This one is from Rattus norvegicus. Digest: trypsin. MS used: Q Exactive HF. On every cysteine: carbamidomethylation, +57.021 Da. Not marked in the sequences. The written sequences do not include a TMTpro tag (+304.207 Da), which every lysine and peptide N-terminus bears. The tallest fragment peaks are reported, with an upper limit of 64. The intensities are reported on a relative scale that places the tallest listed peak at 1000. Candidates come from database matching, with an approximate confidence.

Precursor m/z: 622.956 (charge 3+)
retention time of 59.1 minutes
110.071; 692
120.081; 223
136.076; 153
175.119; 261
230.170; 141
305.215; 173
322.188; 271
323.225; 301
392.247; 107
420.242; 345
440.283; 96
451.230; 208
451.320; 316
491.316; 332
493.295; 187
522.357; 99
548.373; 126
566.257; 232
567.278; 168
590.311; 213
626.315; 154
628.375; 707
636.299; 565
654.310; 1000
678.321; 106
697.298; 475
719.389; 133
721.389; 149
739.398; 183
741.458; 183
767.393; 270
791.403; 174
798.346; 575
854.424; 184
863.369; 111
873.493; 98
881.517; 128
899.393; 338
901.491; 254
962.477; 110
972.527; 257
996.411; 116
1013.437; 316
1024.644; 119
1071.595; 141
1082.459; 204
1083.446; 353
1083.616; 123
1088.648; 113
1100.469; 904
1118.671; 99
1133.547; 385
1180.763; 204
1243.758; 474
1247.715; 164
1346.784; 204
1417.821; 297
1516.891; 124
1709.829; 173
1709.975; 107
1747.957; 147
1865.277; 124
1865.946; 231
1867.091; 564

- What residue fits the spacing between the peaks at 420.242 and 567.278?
  It works out to 147.036, which fits methionine (M) with oxidation (residue mass 147.035).

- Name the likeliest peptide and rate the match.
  {"DM[Oxidation]SISNTTMDEFR": "99%"}

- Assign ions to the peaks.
  120.08	F immonium
175.12	y1
305.22	whole tag
322.19	y2
392.25	a1
420.24	b1
451.23	y3
566.26	y4
567.28	b2
590.31	b3-CH4SO
626.32	a3
636.30	b3-H2O
654.31	b3
697.30	y5
739.40	a4
767.39	b4
798.35	y6
854.42	b5
899.39	y7
996.41	y8-NH3
1013.44	y8
1082.46	y9-H2O
1083.45	y9-NH3
1100.47	y9

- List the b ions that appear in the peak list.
  b1, b2, b3, b4 and b5.

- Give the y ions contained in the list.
  y1, y2, y3, y4, y5, y6, y7, y8 and y9.

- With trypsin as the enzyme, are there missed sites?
  Missed sites: 0.

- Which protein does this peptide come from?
  Cullin-3 (Cul3, B5DF89), residues 476 to 488.